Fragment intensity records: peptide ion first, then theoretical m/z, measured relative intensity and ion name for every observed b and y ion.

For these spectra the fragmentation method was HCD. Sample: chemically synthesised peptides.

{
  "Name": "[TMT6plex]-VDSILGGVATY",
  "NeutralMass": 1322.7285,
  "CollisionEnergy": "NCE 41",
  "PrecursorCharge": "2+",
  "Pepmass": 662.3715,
  "mz": [182.081,283.129,329.239,444.266,531.298,644.382,757.466,814.487,871.509,970.577,1041.614],
  "intensity": [21,14,8,26,50,80,27,32,100,9,3],
  "ion": ["y1","y2","b1","b2","b3","b4","b5","b6","b7","b8","b9"]
}

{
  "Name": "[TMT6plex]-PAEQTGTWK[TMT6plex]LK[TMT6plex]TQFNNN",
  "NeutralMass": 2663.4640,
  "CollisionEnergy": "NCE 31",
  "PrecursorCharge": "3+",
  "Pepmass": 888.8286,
  "mz": [398.260,527.303,729.411,785.953,964.582],
  "intensity": [25,50,100,50,50],
  "ion": ["b2","b3","b9++","b10++","b11++"]
}

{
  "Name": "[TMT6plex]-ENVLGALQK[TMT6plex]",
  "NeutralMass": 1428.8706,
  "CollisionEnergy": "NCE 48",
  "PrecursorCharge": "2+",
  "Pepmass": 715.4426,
  "mz": [359.213,376.276,473.256,504.334,572.324,617.418,685.408,688.456,742.430,745.477,813.467,858.561,926.551],
  "intensity": [61,34,100,18,44,10,19,4,33,11,17,6,3],
  "ion": ["b1","y1","b2","y2","b3","y3","b4","y4","b5","y5","b6","y6","b7"]
}

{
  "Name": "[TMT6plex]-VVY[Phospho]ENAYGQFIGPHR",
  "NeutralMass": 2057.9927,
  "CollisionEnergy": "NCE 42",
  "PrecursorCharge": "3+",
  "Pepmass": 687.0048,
  "mz": [175.119,233.630,312.178,329.239,409.231,428.307,466.252,579.336,671.337,726.405,800.379,854.463,911.485,914.422,985.459,1074.548],
  "intensity": [92,5,4,69,19,100,63,32,38,32,24,7,40,54,27,10],
  "ion": ["y1","y4++","y2","b1","y3","b2","y4","y5","b3","y6","b4","y7","y8","b5","b6","y9"]
}

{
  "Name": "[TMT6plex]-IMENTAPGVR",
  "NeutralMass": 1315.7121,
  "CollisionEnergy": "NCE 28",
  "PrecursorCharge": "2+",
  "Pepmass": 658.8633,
  "mz": [175.119,274.187,343.254,428.262,474.295,499.299,600.346,603.337,714.389,717.380,818.428,843.432,889.465,974.472,1043.539,1142.608],
  "intensity": [89,3,100,48,29,17,14,39,44,15,21,17,74,62,7,20],
  "ion": ["y1","y2","b1","y4","b2","y5","y6","b3","y7","b4","b5","y8","b6","y9","b8","b9"]
}